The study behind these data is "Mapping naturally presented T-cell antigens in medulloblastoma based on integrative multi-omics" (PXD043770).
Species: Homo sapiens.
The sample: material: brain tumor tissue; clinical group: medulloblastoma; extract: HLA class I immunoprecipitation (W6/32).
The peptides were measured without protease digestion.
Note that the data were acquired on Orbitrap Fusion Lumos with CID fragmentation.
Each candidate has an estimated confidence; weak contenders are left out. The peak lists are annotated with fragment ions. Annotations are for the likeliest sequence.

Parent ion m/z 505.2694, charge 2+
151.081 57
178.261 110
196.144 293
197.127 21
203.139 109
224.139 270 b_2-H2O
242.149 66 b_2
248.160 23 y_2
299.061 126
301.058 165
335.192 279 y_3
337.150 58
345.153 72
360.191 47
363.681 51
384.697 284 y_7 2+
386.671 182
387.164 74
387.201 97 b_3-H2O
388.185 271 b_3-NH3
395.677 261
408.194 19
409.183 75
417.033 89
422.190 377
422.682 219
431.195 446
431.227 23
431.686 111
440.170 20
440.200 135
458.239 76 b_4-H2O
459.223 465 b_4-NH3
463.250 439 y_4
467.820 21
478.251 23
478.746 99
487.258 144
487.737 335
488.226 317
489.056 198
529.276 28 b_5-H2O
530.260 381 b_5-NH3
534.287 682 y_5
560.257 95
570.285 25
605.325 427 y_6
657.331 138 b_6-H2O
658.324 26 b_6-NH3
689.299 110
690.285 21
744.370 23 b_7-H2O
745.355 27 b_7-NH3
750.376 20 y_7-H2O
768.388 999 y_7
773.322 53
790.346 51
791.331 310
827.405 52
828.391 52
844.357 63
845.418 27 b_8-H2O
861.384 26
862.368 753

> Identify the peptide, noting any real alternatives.
QLYAAQSTK (firm, 99%)